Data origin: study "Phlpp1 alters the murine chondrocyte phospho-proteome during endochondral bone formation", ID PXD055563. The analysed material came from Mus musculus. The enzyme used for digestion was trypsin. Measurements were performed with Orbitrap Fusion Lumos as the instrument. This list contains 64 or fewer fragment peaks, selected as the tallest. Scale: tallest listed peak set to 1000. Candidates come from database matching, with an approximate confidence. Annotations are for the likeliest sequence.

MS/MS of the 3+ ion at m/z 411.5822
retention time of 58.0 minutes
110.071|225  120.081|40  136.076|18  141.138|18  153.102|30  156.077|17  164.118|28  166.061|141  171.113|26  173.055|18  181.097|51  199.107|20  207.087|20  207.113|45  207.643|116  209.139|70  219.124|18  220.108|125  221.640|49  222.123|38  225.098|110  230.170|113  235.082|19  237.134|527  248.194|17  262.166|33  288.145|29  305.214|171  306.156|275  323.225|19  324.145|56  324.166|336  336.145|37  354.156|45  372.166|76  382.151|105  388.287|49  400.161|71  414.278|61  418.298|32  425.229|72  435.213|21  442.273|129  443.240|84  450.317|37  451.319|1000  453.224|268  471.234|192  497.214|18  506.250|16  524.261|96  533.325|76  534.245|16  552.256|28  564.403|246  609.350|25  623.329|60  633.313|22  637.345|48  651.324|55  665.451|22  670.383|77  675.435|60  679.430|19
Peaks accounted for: 110.071 [immonium H], 120.081 [immonium F], 171.113 [internal-PT-CO], 181.097 [internal-PT-H2O], 199.107 [internal-PT], 207.087 [internal-HS-H2O], 209.139 [a2], 219.124 [b2-H2O], 225.098 [internal-HS], 237.134 [b2], 305.214 [cleaved tag], 306.156 [b3-H2O], 324.166 [b3], 354.156 [internal-HSF-H2O], 372.166 [internal-HSF], 443.240 [a4], 451.319 [y1], 453.224 [b4-H2O], 471.234 [b4], 564.403 [y2], 651.324 [b6-H2O], 665.451 [y3]
Top hit: VHSFPTLK(tmtpro)
ID confidence: secure
Alternative assignments: nothing close
Formula: C52[13C]7H94N12[15N]2O14
Calculated mass: 1231.7249 Da
Precursor error: -0.1 ppm
Explained intensity: 65%
Bond coverage: 6 of 7
Source protein: Protein disulfide-isomerase (P4hb, P09103)
Position in protein: 439-446
Protein's organism: Mus musculus